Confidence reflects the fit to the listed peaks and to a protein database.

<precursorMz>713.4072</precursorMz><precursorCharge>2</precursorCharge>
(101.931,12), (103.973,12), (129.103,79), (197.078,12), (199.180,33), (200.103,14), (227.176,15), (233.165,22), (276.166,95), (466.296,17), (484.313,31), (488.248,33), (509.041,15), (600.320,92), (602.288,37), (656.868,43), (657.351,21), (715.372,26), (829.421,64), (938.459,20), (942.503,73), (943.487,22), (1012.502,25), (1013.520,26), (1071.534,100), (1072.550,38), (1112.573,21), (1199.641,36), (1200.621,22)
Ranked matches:
* ILKELNINPDTR - confident
Modified residues: none
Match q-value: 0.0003
Protein match: Small ribosomal subunit protein uS13 (rpsM, A0A4P9C8H4)
Residues: 33-44
Taxon: Eubacterium maltosivorans
Observed mass: 1424.800 Da
Fragment matches:
- y2, 276.166
- y4, 488.248
- y5, 602.288
- y6, 715.372
- y7, 829.421
- y8, 942.503
- y9, 1071.534
- y10, 1199.641
- y10++, 600.320
- y11++, 656.868
- b2, 227.176
- b4, 484.313
- b4-H2O, 466.296
- a2, 199.180

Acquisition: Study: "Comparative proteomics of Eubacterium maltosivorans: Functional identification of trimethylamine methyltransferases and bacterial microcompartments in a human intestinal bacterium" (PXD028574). The sample was obtained from Eubacterium maltosivorans. Experimental condition: material: cells; medium: basal medium with 2.5 g/L peptone and 2.5 g/L yeast extract; treatment: carnitine; dose: 20 mM; time: late exponential phase. For digestion, trypsin was used. The peptide ions were fragmented by HCD; the mass spectrometer was Orbitrap Exploris 480.